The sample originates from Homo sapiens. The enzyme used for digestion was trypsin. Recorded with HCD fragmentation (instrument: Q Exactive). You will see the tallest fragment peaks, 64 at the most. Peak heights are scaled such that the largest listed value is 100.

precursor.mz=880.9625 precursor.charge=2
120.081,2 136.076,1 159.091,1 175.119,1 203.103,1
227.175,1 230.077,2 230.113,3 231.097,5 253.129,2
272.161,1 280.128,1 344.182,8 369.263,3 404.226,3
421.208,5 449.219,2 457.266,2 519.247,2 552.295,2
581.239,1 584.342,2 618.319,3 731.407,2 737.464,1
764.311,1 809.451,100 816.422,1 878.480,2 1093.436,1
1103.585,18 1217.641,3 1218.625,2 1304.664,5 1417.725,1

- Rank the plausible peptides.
  TELLSNPQFIVDGATR
How sure: 0.99

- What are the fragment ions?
  175.119 y(1)
404.226 y(4)
519.247 y(5)
618.319 y(6)
731.407 y(7)
878.480 y(8)
1103.585 y(10)
552.295 y(10)++
1217.641 y(11)
1304.664 y(12)
1417.725 y(13)
231.097 b(2)
344.182 b(3)
457.266 b(4)
203.103 a(2)
230.113 int GAT
120.081 Imm-F

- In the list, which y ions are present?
  y1, y4, y5, y6, y7, y8, y10, y11, y12 and y13.

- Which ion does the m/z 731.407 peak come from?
  m/z 731.407: y(7), the last 7 residues (IVDGATR), charge 1+.

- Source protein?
  Calpain-1 catalytic subunit (CAPN1, P07384), residues 89 to 104.

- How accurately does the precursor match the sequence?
  Calculation gives m/z 880.9625, hence an error of 0.0 ppm.